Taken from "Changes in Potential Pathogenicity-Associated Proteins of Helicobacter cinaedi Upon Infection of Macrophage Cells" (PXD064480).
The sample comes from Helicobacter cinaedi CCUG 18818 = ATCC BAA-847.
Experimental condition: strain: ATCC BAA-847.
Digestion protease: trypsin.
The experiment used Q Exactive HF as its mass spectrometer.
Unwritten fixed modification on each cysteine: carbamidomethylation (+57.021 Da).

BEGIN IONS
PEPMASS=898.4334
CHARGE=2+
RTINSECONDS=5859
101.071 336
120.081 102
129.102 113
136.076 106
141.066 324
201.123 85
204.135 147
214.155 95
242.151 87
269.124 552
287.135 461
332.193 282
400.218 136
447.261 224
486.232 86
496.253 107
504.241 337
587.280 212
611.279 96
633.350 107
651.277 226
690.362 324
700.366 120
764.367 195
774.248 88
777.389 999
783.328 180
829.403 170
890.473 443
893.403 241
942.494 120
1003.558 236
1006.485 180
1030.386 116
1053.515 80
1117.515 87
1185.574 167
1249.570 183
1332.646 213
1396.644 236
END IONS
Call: GTQIFDQLEIM[+15.9949]GDGAGK
Confidence: confident
Modified residues: oxidation on M11; Elemental formula: C76H122N20O28S; Calculated mass: 1794.8458 Da; Intensity explained: 63%; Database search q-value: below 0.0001; Organism: Helicobacter cinaedi
Peak labels: Q immonium 101.07 | F immonium 120.08 | y1-H2O 129.10 | b2-H2O 141.07 | y2 204.14 | QI-CO internal 214.16 | QI internal 242.15 | b3-H2O 269.12 | b3 287.14 | y4 332.19 | b4 400.22 | y6-H2O 486.23 | y6 504.24 | y7-CH4SO 587.28 | y7 651.28 | y8-CH4SO 700.37 | y8 764.37 | y9-CH4SO 829.40 | y9 893.40 | y10-CH4SO 942.49 | y10 1006.49 | y11-NH3 1117.52 | y12-CH4SO 1185.57 | y12 1249.57 | y13-CH4SO 1332.65 | y13 1396.64